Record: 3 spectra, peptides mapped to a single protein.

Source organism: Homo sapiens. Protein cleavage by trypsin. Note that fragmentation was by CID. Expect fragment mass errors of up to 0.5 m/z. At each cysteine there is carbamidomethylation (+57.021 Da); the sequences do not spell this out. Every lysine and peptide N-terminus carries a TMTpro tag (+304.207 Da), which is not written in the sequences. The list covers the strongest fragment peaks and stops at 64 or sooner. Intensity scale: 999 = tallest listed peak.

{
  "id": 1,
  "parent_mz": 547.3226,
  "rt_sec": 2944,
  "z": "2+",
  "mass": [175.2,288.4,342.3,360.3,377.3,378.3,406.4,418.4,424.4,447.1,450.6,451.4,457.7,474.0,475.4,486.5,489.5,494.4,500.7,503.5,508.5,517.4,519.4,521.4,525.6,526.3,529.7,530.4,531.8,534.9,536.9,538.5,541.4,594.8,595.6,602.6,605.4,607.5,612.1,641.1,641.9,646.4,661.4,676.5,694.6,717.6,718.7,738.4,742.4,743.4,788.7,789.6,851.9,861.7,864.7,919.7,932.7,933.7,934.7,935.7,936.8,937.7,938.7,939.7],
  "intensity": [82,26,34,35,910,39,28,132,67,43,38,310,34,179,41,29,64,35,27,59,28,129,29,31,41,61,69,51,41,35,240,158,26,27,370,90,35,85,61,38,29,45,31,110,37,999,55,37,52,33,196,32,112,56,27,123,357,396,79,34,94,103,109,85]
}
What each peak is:
mz,ion
175.2,y1 +R
377.3,y3 +AM
605.4,y5 +LD
676.5,y6 +A
418.4,b1 +L
489.5,b2 +A
602.6,b3 +L
717.6,b4 +D
788.7,b5 +A
919.7,b6 +M
360.3,y3-NH3
475.4,y4-NH3
538.5,precursor-H2O^2
378.3,y3+i
718.7,b4+i
789.6,b5+i
Possible peptides:
* LALDAMR: highly likely, 95%

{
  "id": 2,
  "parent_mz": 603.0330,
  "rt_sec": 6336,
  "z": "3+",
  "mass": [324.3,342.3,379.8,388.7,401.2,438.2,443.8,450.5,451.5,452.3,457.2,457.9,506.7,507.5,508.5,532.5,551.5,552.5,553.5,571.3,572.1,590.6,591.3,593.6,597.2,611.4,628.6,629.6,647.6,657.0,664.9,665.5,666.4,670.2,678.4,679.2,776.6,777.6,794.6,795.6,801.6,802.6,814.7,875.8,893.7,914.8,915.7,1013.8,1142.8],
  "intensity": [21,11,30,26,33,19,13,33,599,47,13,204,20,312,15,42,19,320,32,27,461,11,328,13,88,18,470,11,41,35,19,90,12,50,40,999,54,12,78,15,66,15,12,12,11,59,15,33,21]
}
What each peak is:
mz,ion
451.5,y1 +K
552.5,y2 +T
665.5,y3 +L
794.6,y4 +E
893.7,y5 +V
532.5,b2 +LN
801.6,b5 +PGD
914.8,b6 +I
457.9,b6^2
1013.8,b7 +V
507.5,b7^2
1142.8,b8 +E
572.1,b8^2
628.6,b9^2 +L
679.2,b10^2 +T
647.6,y3-H2O
776.6,y4-H2O
670.2,b10-H2O^2
597.2,precursor-H2O^3
452.3,y1+i
553.5,y2+i
666.4,y3+i
777.6,y4-H2O+i
795.6,y4+i
802.6,b5+i
915.7,b6+i
Possible peptides:
* LNPGDIVELTK: almost certain, 99%

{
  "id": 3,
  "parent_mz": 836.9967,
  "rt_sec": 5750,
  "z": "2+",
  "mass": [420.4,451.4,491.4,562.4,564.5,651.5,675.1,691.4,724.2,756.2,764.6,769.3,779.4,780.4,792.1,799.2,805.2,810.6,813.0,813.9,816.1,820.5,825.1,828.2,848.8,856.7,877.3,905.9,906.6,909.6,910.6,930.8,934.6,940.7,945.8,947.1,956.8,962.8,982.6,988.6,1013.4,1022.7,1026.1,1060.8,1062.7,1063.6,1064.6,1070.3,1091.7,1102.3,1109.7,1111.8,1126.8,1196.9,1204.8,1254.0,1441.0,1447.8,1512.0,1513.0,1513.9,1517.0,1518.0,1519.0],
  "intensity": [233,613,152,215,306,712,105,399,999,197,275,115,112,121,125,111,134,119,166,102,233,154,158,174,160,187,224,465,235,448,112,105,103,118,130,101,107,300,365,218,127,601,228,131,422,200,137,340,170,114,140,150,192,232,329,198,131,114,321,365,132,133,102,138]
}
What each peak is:
mz,ion
451.4,y1 +K
564.5,y2 +I
651.5,y3 +S
764.6,y4 +I
982.6,y6 +FA
1111.8,y7 +E
420.4,b1 +D
491.4,b2 +A
562.4,b3 +A
691.4,b4 +E
909.6,b6 +FA
1022.7,b7 +I
1109.7,b8 +S
820.5,b5-H2O
1091.7,b8-H2O
1204.8,b9-H2O
828.2,precursor-H2O^2
910.6,b6+i
Possible peptides:
* DAAEFAISIK: almost certain, 99%

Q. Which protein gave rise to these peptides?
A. Proto-oncogene vav (VAV1, P15498).

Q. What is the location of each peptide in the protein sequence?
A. LALDAMR (358-364), LNPGDIVELTK (619-629), DAAEFAISIK (701-710).

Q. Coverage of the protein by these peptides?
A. Coverage = 28/845 residues = 3%.